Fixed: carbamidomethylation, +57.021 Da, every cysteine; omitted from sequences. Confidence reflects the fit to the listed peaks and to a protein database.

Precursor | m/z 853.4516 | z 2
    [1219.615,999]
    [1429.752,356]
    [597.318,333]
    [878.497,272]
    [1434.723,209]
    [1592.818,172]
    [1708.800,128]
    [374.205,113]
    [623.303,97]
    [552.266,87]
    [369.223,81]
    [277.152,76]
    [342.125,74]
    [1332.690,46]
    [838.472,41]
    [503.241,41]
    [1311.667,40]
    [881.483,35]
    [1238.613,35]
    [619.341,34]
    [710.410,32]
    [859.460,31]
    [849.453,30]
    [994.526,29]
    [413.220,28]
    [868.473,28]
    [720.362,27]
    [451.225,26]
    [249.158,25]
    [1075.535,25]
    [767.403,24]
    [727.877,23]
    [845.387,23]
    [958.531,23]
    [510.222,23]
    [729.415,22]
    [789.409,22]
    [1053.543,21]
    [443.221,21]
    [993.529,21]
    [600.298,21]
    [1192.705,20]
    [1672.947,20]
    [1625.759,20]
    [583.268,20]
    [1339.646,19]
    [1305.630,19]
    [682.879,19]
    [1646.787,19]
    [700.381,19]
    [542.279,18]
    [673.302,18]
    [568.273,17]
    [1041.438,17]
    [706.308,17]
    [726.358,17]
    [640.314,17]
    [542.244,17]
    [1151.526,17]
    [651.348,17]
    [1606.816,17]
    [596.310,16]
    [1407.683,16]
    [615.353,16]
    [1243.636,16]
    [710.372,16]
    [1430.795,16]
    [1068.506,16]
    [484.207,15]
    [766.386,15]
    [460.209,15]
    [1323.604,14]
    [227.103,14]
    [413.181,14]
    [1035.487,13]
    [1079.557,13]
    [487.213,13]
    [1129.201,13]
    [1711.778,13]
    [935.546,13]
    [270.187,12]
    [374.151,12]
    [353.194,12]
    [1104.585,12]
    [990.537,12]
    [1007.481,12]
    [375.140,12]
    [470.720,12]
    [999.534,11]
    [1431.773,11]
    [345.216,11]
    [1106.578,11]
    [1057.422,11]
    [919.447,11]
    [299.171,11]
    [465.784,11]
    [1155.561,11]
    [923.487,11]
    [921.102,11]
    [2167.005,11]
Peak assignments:
369.223 y3 +PPR
597.318 y5 +PM
710.410 y6 +I
878.497 y8 +PA
993.529 y9 +D
1219.615 y11 +PE
1332.690 y12 +L
1429.752 y13 +P
1592.818 y14 +Y
277.152 b2 +IY
374.205 b3 +P
1434.723 b13
249.158 a2
227.103 int. PE
413.220 int. AIPM
510.222 int. PEDPA
552.266 int. PLPED
623.303 int. PEDPAI
First choice: IYPLPEDPAIPMPPR
Probability correct: 99%
Molecular formula: C80H124N18O21S
Mass error: -1.3 ppm
Explained intensity: 64%
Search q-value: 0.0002
Order not shown by the fragments: P5-E6, P8-A9, P11-M12, P14-R15

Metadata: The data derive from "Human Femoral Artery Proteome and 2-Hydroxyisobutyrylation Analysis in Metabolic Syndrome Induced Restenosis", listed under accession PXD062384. Source species: Homo sapiens. Digestion enzyme: trypsin. Acquisition instrument: timsTOF Pro. Fragment peaks have been charge-reduced to 1+ wherever their charge could be determined.